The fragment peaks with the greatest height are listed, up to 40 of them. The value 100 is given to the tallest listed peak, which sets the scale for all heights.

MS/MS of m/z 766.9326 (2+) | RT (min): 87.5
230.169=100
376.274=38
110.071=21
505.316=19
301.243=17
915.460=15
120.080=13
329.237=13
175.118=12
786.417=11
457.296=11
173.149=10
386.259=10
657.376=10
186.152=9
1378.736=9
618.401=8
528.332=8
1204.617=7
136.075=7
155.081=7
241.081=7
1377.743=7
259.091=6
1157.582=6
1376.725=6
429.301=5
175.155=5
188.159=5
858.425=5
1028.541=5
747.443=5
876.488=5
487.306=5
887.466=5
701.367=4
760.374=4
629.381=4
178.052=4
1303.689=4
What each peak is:
376.274,y1 +K(tmt)
505.316,y2 +Q(deam)
618.401,y3 +L
747.443,y4 +E
876.488,y5 +E
1204.617,y9
329.237,b1 +(tmt)-V
386.259,b2 +G
457.296,b3 +A
528.332,b4 +A
657.376,b5 +E
786.417,b6 +E
915.460,b7 +E
1028.541,b8 +L
1157.582,b9 +Q(deam)
487.306,y2-H2O
301.243,a1
429.301,a3
629.381,a5
887.466,a7
241.081,internal-EE-H2O
259.091,internal-EE
230.169,cleaved tag
Peptide: (tmt)-VGAAEEELQ(deam)K(tmt)
Estimated confidence: secure, 99%
Not ruled out: none found
PTMs: a TMT 6/10/11-plex tag on the N-terminus, deamidation on Q9 and a TMT 6/10/11-plex tag on K10
Monoisotopic mass: 1531.8499 Da
Cleavages seen: 9 of 9
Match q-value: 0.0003
Protein match: Ribosome-binding protein 1 (RRBP1, Q9P2E9)
Position in protein: 1160-1169
Neutral mass: 1531.851 Da

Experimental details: Species of origin: Homo sapiens. Sample details: strain: HuCCT1; material: biliary tract cancer cells; extract: whole proteome. The proteins had been digested by trypsin. Source instrument: Q Exactive.